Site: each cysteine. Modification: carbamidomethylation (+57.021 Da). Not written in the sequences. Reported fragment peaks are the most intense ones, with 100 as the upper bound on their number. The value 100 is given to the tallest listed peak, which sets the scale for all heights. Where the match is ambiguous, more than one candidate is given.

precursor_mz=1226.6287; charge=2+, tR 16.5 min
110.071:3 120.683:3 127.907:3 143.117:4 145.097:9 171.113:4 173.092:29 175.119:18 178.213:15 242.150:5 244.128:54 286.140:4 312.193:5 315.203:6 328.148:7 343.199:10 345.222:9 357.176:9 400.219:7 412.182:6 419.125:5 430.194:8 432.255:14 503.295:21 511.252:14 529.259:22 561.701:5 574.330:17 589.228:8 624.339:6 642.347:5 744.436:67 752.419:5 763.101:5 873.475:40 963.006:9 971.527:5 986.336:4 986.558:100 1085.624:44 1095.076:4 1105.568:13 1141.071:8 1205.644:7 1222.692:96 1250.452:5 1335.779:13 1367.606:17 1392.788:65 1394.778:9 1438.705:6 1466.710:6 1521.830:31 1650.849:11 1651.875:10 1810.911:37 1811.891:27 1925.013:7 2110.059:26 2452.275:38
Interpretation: TAAVGEICEEGLHVLEGLAASGLR, probability 99%
Formula: C104H174N30O36S
Calculated monoisotopic mass: 2451.2428 Da
Precursor error: +0.0 ppm
Measured neutral mass: 2451.243 Da
Order not shown by the fragments: T1-A2, G17-L18, G22-L23
Peaks accounted for:
ion	m/z
y1	175.119
y3	345.222
y4	432.255
y5	503.295
y6	574.330
y8	744.436
y9	873.475
y10	986.558
y11	1085.624
y12	1222.692
y13	1335.779
y14	1392.788
y15	1521.830
y16	1650.849
y17	1810.911
y20	2110.059
b2	173.092
b3	244.128
b4	343.199
b5	400.219
b6	529.259
b7	642.347
b13	1367.606
b14	1466.710
y12-17	1205.644
y15-18^2+	752.419
b6-18	511.252
b7-18	624.339
a2	145.097
a4	315.203
a14	1438.705
internal-AV-28	143.117
internal-AV	171.113
internal-AAV	242.150
internal-VGE	286.140
internal-AVGE	357.176
internal-CEE	419.125
immonium H	110.071

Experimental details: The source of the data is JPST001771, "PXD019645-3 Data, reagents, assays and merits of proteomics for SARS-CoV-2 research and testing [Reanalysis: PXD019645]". Conditions of this sample: material: cells. enzyme=trypsin. Instrument | Orbitrap Fusion Lumos.